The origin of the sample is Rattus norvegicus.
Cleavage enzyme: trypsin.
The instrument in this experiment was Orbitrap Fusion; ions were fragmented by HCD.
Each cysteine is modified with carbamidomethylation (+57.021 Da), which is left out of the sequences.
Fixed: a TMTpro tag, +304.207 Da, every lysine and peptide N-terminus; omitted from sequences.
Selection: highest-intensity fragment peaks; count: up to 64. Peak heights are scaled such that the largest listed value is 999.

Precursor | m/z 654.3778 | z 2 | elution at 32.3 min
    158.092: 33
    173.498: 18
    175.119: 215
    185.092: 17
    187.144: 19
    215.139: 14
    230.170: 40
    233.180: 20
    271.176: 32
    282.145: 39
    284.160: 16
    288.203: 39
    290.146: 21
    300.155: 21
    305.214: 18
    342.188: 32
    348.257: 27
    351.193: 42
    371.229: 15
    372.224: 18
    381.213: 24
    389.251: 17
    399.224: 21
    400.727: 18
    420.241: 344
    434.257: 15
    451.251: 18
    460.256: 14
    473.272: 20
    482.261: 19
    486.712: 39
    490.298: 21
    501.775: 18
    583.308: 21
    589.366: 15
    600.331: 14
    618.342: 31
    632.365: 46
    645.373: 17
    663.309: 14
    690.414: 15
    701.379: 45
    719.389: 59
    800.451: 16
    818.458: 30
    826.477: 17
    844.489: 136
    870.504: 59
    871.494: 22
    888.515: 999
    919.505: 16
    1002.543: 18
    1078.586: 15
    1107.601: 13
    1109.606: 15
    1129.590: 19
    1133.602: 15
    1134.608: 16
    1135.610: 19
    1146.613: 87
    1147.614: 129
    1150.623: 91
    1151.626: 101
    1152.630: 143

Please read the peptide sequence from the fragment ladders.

A neutral mass of 1306.741 Da follows from the precursor at m/z 654.3778 with charge 2+.

y series from the C-terminal end, starting value H2O + H+ (19.018):
y1 175.119: +156.101 = R
y2 288.203: +113.084 = L/I
y3 389.251: +101.048 = T
y4 490.298: +101.047 = T
y5 589.366: +99.068 = V
y6 690.414: +101.048 = T
y8 888.515: +198.101 = a gap that fits P + T (order open)
Taking the last y ion from MH+ leaves 419.23 = D with the terminal +304.21

b ladder, starting at 1.007 for a proton, read from the N-terminus:
b1 420.241: +419.234 = D with the terminal +304.21
b3 618.342: +198.101 = a gap that fits P + T (order open)
b4 719.389: +101.047 = T
b5 818.458: +99.069 = V
b6 919.505: +101.047 = T
(MH+ - H2O) less the final b ion: 370.23 = a stretch that the mass alone does not identify

These steps get as far as D<gap 198.101>TVTTLR, leaving the gaps open. Read L as L or I.

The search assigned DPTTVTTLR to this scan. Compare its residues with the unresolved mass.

- PT: calculated 198.100, observed 198.101
The whole peptide comes to 1306.742 Da, against 1306.741 measured.

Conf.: almost certain
Peak assignments:
888.515 y8
420.241 b1
175.119 y1
870.504 y8-H2O
719.389 b4
701.379 b4-H2O
288.203 y2
282.145 int. PTT-H2O
158.092 y1-NH3
271.176 y2-NH3
618.342 b3
818.458 b5
871.494 y8-NH3
399.224 int. PTTV
490.298 y4
300.155 int. PTT
473.272 y4-NH3
187.144 int. TL-CO
305.214 tag ion
372.224 y3-NH3
1002.543 b7-H2O
389.251 y3
645.373 p-H2O++
800.451 b5-H2O
919.505 b6
589.366 y5
690.414 y6
215.139 int. TL
600.331 b3-H2O